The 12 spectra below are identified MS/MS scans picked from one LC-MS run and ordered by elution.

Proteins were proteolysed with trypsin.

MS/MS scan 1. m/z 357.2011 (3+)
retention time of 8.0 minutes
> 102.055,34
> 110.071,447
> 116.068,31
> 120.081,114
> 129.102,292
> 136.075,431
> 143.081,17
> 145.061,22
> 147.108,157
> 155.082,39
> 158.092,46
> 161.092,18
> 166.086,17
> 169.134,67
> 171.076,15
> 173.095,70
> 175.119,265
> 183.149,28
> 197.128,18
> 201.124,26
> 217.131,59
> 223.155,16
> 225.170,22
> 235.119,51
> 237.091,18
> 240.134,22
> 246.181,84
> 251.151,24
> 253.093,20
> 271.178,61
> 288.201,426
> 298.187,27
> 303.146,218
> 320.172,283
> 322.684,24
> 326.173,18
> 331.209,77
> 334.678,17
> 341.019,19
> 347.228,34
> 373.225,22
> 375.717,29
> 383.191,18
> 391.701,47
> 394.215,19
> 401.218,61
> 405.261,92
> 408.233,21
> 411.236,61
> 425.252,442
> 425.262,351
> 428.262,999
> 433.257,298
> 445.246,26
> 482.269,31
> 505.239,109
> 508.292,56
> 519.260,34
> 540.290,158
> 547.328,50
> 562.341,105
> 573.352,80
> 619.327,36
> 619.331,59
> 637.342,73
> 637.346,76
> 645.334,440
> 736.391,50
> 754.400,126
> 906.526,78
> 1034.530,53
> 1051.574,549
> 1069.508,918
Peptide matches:
1. YRLPDHLR (99%)
Modified residues: none; Precursor mass error: -1.3 ppm; Explained intensity: 43%
Marked peaks: y1 (175.119), y2 (288.201), y3 (425.262), y4 (540.290), y5 (637.342), y6^2+ (375.717), y7 (906.526), b2 (320.172), b3 (433.257), b3^2+ (217.131), b5 (645.334), b6^2+ (391.701), y1-NH3 (158.092), y2-NH3 (271.178), y3-NH3 (408.233), y5-H2O (619.331), b2-NH3 (303.146), b6-NH3^2+ (383.191), a3 (405.261), int HL-CO (223.155), int HL (251.151), int DH (253.093), int LPD (326.173), int RLPD (482.269), imm H (110.071), imm Y (136.075)

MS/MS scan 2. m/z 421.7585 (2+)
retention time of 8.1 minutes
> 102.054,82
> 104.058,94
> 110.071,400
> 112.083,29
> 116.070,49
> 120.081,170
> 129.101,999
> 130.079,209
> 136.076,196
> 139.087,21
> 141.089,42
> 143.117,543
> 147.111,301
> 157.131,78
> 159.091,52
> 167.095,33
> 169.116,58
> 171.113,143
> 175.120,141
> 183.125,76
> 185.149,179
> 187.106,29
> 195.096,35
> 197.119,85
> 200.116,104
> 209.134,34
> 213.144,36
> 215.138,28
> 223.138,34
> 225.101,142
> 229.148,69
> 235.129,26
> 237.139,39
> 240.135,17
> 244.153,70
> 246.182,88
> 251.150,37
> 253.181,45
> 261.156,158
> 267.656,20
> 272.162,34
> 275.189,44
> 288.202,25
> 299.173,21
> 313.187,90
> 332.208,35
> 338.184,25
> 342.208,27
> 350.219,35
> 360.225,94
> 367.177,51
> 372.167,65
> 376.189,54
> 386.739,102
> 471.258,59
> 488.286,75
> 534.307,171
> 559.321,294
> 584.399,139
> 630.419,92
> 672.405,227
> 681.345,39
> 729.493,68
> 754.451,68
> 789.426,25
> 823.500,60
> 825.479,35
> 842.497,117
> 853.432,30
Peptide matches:
1. GIIAQVNK (99%)
Modified residues: none; Precursor mass error: +0.3 ppm; Explained intensity: 42%
Marked peaks: y1 (147.111), y2 (261.156), y3 (360.225), y4 (488.286), y5 (559.321), y6 (672.405), b2 (171.113), y1-H2O (129.101), y4-NH3 (471.258), a2 (143.117), int AQV (299.173), int IAQ (313.187)

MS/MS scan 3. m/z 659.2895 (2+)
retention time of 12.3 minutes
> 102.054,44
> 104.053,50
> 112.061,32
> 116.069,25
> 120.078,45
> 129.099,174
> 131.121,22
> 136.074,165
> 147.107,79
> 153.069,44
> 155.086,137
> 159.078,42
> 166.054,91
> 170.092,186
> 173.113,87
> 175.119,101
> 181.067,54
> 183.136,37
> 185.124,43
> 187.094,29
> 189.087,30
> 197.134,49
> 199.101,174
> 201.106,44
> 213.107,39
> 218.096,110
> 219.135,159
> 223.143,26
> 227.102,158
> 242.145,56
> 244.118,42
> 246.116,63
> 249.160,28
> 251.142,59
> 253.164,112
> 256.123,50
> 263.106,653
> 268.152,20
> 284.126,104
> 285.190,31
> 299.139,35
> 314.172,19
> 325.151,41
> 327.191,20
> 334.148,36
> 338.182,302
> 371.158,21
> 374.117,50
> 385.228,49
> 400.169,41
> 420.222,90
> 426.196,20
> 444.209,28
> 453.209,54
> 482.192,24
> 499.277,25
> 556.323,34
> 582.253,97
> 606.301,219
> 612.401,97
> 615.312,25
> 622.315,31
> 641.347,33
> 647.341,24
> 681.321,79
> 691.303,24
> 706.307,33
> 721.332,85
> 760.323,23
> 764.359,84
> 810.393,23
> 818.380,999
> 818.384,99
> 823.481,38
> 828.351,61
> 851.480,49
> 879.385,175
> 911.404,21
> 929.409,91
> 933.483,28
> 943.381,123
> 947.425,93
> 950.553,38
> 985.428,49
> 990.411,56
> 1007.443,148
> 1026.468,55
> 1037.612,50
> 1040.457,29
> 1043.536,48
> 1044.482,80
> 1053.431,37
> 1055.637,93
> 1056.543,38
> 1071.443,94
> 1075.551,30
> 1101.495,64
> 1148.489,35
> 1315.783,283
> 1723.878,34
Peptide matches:
1. ESGPEPDWSSAR (99%)
Modified residues: none; Precursor mass error: +0.9 ppm; Explained intensity: 25%
Marked peaks: y1 (175.119), y4 (420.222), y5 (606.301), y6 (721.332), y7 (818.380), y8 (947.425), y9 (1044.482), y10 (1101.495), b4 (371.158), y8-H2O (929.409), y9-H2O (1026.468), b5-H2O (482.192), a1 (102.054), a2 (189.087), int GPE (284.126)
Apparently also in the isolation window: NMQDM[+15.9949]VEDYR, 2+, precursor 658.76. Ions: y2 (338.182), y3 (453.209), y4 (582.253), y5 (681.321), y7 (943.381), y8 (1071.443)

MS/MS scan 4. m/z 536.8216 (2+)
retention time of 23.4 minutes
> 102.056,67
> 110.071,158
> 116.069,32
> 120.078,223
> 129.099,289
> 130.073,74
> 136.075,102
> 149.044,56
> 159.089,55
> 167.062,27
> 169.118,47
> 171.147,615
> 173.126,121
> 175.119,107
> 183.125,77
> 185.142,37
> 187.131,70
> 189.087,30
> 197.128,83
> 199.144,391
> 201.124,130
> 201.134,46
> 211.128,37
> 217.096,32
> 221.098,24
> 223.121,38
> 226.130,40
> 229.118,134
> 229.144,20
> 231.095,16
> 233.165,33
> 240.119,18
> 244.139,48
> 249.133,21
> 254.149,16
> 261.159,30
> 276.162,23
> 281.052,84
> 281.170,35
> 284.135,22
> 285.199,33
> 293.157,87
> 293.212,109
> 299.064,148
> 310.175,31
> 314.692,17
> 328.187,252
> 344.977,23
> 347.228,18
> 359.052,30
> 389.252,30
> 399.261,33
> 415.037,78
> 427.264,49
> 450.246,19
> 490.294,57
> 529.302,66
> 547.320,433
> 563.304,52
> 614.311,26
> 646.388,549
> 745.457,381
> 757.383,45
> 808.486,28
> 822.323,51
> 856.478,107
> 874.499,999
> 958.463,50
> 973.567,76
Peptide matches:
1. VVEVVGTLTR (99%)
Modified residues: none; Precursor mass error: -0.2 ppm; Explained intensity: 58%
Marked peaks: y1 (175.119), y3 (389.252), y4 (490.294), y5 (547.320), y6 (646.388), y7 (745.457), y8 (874.499), y9 (973.567), b2 (199.144), b3 (328.187), y6-H2O^2+ (314.692), b3-H2O (310.175), a2 (171.147), int VE-CO (201.124), int VE (229.118), imm E (102.056)

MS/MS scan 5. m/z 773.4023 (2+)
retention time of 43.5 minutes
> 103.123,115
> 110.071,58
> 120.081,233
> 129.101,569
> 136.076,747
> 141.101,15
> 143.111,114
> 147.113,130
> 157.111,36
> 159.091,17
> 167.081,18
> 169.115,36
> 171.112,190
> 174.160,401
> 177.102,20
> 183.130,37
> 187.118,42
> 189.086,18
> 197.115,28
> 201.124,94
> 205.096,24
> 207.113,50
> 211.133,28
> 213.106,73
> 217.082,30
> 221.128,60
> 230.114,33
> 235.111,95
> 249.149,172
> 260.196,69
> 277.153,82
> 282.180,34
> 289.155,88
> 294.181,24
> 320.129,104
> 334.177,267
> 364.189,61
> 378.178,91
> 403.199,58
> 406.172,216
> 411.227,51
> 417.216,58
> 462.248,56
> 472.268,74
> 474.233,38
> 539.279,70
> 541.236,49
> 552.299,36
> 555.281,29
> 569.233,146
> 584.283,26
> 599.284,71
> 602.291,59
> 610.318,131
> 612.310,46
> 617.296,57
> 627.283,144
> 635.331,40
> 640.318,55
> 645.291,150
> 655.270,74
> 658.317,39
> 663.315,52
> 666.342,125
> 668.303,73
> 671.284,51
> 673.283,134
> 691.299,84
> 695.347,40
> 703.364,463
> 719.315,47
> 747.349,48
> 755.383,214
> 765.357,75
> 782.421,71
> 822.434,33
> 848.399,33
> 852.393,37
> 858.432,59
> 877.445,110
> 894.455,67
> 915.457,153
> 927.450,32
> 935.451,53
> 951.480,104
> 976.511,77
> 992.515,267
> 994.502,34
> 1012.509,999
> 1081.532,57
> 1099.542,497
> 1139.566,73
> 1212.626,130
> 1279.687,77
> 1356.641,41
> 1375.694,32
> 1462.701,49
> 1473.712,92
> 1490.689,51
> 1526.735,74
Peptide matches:
1. VAYLSPGTFAQYTK (99%)
Modified residues: none; Precursor mass error: +1.7 ppm; Explained intensity: 42%
Marked peaks: y1 (147.113), y3 (411.227), y4 (539.279), y5 (610.318), y7 (858.432), y8 (915.457), y9 (1012.509), y10 (1099.542), y11 (1212.626), y12 (1375.694), b2 (171.112), b3 (334.177), y1-H2O (129.101), y9-H2O (994.502), y10-H2O (1081.532), int YLS (364.189), int PGTF (403.199), int PGTFA (474.233), int PGTFAQ (602.291), imm F (120.081), imm Y (136.076)

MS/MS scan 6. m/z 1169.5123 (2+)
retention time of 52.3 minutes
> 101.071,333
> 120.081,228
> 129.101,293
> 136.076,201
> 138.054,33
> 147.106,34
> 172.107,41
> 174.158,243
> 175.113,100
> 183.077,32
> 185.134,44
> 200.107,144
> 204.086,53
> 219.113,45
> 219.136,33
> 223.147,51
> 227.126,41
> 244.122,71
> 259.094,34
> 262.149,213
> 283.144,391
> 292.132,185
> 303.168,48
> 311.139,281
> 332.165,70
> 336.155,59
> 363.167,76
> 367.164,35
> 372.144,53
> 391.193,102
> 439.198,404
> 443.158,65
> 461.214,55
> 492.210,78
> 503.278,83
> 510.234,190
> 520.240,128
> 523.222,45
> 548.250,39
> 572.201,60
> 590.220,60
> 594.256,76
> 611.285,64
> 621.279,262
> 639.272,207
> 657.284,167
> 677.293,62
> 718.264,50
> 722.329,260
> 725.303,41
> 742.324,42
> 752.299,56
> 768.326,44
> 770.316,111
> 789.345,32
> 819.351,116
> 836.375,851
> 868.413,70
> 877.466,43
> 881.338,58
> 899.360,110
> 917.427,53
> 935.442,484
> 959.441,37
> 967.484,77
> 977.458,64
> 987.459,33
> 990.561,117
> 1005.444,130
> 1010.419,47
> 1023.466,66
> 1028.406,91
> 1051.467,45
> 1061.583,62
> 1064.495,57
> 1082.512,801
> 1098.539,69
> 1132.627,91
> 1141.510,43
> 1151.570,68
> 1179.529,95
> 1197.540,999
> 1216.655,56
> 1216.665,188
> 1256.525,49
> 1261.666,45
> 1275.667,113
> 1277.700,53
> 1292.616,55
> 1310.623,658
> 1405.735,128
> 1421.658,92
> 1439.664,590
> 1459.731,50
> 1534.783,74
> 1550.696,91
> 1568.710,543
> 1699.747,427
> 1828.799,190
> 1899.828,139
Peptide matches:
1. FYQAEMEELDFVNTTEESR (99%)
Modified residues: none; Precursor mass error: -0.3 ppm; Explained intensity: 70%
Marked peaks: y2 (262.149), y3 (391.193), y4 (520.240), y5 (621.279), y6 (722.329), y7 (836.375), y8 (935.442), y9 (1082.512), y10 (1197.540), y11 (1310.623), y12 (1439.664), y13 (1568.710), y14 (1699.747), y15 (1828.799), y16 (1899.828), b2 (311.139), b3 (439.198), b4 (510.234), b5 (639.272), b6 (770.316), b7 (899.360), b8 (1028.406), b10 (1256.525), y7-NH3 (819.351), y8-H2O (917.427), y9-H2O (1064.495), y10-H2O (1179.529), y11-H2O (1292.616), y12-H2O (1421.658), y13-H2O (1550.696), y17-H2O^2+ (1005.444), a2 (283.144), a5 (611.285), a6 (742.324), int EE (259.094), int YQA (363.167), int YQAE (492.210), imm Q (101.071), imm F (120.081), imm Y (136.076)

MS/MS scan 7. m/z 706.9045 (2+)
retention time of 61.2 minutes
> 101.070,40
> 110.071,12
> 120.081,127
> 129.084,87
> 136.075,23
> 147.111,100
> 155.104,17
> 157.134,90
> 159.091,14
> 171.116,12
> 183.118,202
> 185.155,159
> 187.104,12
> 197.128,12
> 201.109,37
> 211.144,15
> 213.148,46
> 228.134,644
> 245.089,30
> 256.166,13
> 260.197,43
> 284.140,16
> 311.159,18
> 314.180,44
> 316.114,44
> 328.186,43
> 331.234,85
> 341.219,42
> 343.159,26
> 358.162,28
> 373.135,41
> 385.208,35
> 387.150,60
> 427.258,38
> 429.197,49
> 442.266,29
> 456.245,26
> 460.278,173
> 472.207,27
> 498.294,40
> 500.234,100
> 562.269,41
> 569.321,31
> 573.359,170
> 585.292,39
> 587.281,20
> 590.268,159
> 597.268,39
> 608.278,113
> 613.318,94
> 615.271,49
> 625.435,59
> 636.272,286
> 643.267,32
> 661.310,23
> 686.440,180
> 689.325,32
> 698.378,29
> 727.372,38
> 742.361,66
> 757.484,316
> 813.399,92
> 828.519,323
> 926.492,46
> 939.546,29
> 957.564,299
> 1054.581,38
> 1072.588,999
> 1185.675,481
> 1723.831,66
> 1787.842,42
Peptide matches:
1. GAVIDEAALIEALK (99%)
Modified residues: none; Precursor mass error: +1.6 ppm; Explained intensity: 63%
Marked peaks: y1 (147.111), y2 (260.197), y3 (331.234), y4 (460.278), y5 (573.359), y6 (686.440), y7 (757.484), y8 (828.519), y9 (957.564), y10 (1072.588), y11 (1185.675), b3 (228.134), b4 (341.219), b5 (456.245), b6 (585.292), y4-H2O (442.266), y9-H2O (939.546), y10-H2O (1054.581), a2 (101.070), int AAL (256.166), int DEA (316.114), int VID (328.186), int IDE (358.162), int EAAL (385.208), int DEAA (387.150), int ALIE (427.258), int IDEA (429.197)

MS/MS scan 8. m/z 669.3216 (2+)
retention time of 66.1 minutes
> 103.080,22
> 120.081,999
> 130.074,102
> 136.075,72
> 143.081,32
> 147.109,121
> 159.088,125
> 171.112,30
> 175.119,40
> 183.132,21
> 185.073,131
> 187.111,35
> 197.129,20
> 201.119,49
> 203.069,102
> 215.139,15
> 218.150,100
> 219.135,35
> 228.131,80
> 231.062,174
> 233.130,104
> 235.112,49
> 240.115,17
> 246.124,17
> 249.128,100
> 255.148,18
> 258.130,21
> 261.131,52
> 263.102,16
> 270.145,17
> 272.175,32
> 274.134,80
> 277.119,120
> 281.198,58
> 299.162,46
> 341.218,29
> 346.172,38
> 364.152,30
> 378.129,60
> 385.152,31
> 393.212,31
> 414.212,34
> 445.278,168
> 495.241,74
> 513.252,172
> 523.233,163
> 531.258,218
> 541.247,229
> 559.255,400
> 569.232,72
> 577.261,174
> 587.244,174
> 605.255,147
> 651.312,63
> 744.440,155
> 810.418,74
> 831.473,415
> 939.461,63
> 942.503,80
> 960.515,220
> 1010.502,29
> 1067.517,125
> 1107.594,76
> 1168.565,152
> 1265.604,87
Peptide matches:
1. DDFESWLNLAK (99%)
Modified residues: none; Precursor mass error: -1.0 ppm; Explained intensity: 38%
Marked peaks: y2 (218.150), y4 (445.278), y6 (744.440), y7 (831.473), y8 (960.515), b2 (231.062), b3 (378.129), y8-H2O (942.503), a2 (203.069), int LNL (341.218), int FES (364.152), int WLN (414.212), imm F (120.081)

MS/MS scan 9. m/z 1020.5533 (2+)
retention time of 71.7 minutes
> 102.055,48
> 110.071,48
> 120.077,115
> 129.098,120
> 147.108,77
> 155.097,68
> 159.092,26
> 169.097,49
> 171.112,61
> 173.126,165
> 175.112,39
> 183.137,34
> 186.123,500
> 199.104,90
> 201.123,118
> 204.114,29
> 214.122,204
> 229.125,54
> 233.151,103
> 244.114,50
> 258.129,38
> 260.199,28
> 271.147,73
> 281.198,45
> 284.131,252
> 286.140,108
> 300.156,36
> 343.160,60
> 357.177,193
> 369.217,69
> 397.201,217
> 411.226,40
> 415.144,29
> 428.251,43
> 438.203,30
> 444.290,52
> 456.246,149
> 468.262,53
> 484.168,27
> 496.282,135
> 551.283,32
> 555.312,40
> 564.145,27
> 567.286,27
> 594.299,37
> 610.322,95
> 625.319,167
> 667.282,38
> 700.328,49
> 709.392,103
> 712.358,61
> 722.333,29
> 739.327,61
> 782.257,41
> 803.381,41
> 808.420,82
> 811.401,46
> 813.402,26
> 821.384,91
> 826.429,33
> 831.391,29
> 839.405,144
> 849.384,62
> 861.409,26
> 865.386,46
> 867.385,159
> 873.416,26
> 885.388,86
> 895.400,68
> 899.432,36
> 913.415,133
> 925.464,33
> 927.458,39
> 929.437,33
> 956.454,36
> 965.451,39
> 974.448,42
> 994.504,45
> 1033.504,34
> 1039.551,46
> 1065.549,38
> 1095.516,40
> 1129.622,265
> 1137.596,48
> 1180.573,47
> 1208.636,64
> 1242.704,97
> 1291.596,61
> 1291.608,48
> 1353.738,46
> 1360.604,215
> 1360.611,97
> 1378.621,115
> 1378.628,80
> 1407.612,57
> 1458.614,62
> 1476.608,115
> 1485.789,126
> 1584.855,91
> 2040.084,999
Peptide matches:
1. GDLAVVDQISQNNLEALLK (90%)
Modified residues: none; Precursor mass error: +1.1 ppm; Explained intensity: 14%
Marked peaks: y2 (260.199), y10 (1129.622), y11 (1242.704), y13 (1485.789), y14 (1584.855), b3 (286.140), b4 (357.177), b5 (456.246), b6 (555.312), y12-NH3 (1353.738), a5 (428.251), imm E (102.055)

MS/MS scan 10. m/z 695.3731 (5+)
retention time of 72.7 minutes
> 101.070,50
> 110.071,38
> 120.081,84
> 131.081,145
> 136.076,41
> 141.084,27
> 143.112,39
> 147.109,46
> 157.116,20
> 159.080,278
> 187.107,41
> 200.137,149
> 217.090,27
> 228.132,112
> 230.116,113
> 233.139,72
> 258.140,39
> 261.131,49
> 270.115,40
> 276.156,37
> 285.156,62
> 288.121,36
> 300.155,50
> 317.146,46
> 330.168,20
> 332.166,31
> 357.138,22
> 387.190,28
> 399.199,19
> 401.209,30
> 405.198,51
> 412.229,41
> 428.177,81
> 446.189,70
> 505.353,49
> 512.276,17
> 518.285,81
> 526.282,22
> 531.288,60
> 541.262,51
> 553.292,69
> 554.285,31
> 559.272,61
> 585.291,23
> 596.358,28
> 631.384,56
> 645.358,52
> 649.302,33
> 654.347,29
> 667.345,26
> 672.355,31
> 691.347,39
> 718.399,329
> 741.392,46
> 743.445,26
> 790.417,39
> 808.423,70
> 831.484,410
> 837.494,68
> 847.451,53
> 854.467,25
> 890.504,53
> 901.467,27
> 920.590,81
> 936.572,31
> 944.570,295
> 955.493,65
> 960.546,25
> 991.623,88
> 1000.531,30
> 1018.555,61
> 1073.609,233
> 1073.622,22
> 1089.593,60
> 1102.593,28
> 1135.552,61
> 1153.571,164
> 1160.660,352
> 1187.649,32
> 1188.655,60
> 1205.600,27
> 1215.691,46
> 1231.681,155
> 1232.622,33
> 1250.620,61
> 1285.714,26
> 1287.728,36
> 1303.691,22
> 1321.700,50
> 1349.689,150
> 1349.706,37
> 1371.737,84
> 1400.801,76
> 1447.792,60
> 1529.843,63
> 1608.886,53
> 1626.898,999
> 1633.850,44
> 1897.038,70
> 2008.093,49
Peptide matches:
1. M[+15.9949]LAQLIEHNSPVVQGNVPEIVDHVIQALHQK (99%)
Modified residues: oxidation on M1; Precursor mass error: -0.2 ppm; Explained intensity: 38%
Marked peaks: y3 (412.229), y5 (596.358), y7 (837.494), y8 (936.572), y9 (1073.622), y10 (1188.655), y11 (1287.728), y12 (1400.801), y13 (1529.843), y14 (1626.898), y17 (1897.038), y21^2+ (1160.660), b2 (261.131), b3 (332.166), b10 (1153.571), b11 (1250.620), b12 (1349.689), b15 (1633.850), y2-NH3 (258.140), y14-H2O (1608.886), y15-H2O^2+ (854.467), y18-NH3 (2008.093), b10-H2O (1135.552), b11-H2O (1232.622), b15-H2O^2+ (808.423), a12 (1321.700), int VQG (285.156), int VQGN (399.199), int PEIVD (554.285), int PEIVDH (691.347), imm Q (101.070), imm H (110.071)

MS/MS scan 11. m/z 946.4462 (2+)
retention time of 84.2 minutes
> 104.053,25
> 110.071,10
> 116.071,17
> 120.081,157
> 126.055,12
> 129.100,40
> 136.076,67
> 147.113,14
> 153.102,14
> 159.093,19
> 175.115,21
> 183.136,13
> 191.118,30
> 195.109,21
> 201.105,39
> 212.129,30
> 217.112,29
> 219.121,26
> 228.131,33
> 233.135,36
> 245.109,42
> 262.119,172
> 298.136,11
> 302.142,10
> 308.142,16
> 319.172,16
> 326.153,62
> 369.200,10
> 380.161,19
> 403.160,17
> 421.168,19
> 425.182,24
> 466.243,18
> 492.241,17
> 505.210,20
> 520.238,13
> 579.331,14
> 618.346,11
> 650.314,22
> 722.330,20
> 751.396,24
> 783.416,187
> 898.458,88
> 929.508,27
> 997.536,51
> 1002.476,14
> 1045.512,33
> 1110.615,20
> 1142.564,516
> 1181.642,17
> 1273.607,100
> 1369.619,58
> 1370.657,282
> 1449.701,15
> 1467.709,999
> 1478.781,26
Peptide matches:
1. FNYPPMPFDGFLFGSR (99%)
Modified residues: none; Precursor mass error: +0.8 ppm; Explained intensity: 74%
Marked peaks: y3 (319.172), y4 (466.243), y5 (579.331), y7 (783.416), y9 (1045.512), y10 (1142.564), y11 (1273.607), y12 (1370.657), y13 (1467.709), b2 (262.119), b3 (425.182), y13-H2O (1449.701), b4-NH3 (505.210), int PPM (326.153), imm M (104.053), imm F (120.081), imm Y (136.076)

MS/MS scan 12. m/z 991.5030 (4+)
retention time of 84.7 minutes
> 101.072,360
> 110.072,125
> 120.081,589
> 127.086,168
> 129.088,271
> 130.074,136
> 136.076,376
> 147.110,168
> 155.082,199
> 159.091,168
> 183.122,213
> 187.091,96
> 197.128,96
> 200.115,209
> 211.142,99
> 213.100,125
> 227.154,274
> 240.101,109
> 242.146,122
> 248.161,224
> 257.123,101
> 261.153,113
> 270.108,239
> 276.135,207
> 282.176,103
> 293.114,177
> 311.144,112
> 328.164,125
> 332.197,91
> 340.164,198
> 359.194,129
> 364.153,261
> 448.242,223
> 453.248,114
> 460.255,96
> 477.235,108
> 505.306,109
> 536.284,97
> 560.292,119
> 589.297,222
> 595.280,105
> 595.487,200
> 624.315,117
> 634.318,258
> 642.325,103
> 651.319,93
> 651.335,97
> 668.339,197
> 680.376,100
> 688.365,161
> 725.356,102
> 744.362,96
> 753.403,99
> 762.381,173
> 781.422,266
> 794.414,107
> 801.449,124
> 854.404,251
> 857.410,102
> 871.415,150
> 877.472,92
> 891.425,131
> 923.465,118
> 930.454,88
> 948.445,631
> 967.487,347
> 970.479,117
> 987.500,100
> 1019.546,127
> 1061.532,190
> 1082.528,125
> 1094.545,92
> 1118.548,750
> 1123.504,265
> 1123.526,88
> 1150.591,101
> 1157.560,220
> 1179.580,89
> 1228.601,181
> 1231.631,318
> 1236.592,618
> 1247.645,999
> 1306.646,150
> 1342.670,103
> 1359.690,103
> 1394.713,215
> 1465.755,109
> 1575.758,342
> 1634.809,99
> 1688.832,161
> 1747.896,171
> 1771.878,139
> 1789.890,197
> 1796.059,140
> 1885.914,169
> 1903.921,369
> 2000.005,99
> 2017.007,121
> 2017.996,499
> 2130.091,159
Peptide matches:
1. GPDPEVYVHEIPGGQLTNLLFQAQQLGLGEQWAETK (99%)
Modified residues: none; Precursor mass error: -0.5 ppm; Explained intensity: 48%
Marked peaks: y2 (248.161), y4 (448.242), y5 (634.318), y6 (762.381), y7 (891.425), y8 (948.445), y9 (1061.532), y10 (1118.548), y11 (1231.631), y12 (1359.690), b2 (155.082), b3 (270.108), b6 (595.280), b8 (857.410), b10 (1123.504), b11 (1236.592), b15 (1575.758), b16 (1688.832), b17 (1789.890), b18 (1903.921), b19 (2017.007), b20 (2130.091), y3-H2O (359.194), y6-H2O (744.362), y12-NH3 (1342.670), b17-H2O (1771.878), b18-H2O (1885.914), b19-NH3 (2000.005), a2 (127.086), int QQ (257.123), int FQ (276.135), int QAQ (328.164), int PGGQ (340.164), int PGGQL (453.248), int LFQA (460.255), imm Q (101.072), imm H (110.072), imm F (120.081), imm Y (136.076), imm W (159.091)